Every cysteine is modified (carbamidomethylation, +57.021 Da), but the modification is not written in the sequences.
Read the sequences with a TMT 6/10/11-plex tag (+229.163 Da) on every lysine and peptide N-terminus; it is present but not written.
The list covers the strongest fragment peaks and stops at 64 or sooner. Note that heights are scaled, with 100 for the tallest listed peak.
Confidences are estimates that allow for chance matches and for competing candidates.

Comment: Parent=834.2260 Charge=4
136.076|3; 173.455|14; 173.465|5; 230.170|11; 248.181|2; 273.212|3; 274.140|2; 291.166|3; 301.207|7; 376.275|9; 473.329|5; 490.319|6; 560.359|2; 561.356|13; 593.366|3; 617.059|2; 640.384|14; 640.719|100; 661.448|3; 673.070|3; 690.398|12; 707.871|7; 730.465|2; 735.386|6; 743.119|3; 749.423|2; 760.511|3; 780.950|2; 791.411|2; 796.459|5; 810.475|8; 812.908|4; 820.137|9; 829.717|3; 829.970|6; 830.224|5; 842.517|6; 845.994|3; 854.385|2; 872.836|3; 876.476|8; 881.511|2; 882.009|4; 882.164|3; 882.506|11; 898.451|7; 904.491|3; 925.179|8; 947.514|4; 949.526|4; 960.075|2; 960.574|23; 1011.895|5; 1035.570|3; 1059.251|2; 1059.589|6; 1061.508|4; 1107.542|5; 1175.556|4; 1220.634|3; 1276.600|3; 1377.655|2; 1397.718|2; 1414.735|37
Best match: APTSIKEVYKDPPLCAWEANK
Certainty: secure
Modified residues: only the fixed ones | Elemental formula: C141[13C]16H249N31[15N]4O41S | Monoisotopic mass: 3332.8614 Da | Precursor error: +4.0 ppm | Explained intensity: 67% | Cleavages seen: 12 of 20 | Protein match: Sperm microtubule inner protein 6 (SPMIP6, Q8NCR6) | Neutral mass: 3332.875 Da | Order not fixed by the main ion series: P2-E7, V8-D11
Identified fragments:
  376.28 y1
  490.32 y2
  561.36 y3
  690.40 y4
  876.48 y5
  947.51 y6
  1107.54 y7
  1220.63 y8
  1414.74 y10
  707.87 y10 2+
  1011.90 y20 3+
  301.21 b1
  593.37 b7 2+
  960.57 b11 2+
  640.72 b11 3+
  673.07 b12 3+
  743.12 b14 3+
  796.46 b15 3+
  820.14 b16 3+
  882.16 b17 3+
  925.18 b18 3+
  1397.72 y10-NH3
  273.21 a1
  829.72 prec-H2O 4+
  829.97 prec-NH3 4+
  136.08 imm. Y
  230.17 cleaved tag
  830.22 prec-NH3 4+ isotope

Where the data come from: Sample source (organism): Homo sapiens. Experimental condition: material: sperm from semen; clinical group: normal. Proteolysis was carried out with trypsin. The instrument was Orbitrap Fusion, and the fragmentation method was HCD.